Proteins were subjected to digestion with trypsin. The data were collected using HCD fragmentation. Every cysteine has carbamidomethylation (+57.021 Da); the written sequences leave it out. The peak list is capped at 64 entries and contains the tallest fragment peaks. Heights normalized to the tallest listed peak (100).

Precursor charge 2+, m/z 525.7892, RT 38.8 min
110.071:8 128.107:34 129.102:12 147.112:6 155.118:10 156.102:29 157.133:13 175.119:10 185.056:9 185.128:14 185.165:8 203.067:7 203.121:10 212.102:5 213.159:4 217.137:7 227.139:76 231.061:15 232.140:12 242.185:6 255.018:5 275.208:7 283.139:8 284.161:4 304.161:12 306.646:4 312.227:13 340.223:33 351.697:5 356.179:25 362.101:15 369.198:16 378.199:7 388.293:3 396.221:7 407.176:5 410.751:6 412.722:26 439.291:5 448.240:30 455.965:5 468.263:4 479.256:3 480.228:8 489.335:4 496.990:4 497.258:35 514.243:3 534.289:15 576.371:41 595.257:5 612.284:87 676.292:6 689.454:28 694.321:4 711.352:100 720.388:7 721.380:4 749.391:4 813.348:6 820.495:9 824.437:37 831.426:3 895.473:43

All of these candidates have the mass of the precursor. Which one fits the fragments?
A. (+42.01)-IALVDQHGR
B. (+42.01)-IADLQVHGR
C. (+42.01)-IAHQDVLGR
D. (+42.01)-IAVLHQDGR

A

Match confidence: firm
Peak assignments: {"711.35": "y6", "612.28": "y5", "227.14": "b2", "895.47": "y8", "824.44": "y7", "497.26": "y4", "128.11": "a1", "340.22": "b3", "448.24": "y8 2+", "156.10": "b1", "412.72": "y7 2+", "356.18": "y6 2+", "369.20": "y3", "185.13": "internal-AL", "312.23": "a3", "157.13": "internal-AL-CO", "232.14": "y2", "175.12": "y1", "110.07": "immonium H", "480.23": "y4-NH3", "185.17": "internal-LV-CO", "595.26": "y5-NH3", "439.29": "b4", "306.65": "y5 2+", "694.32": "y6-NH3", "213.16": "internal-LV"}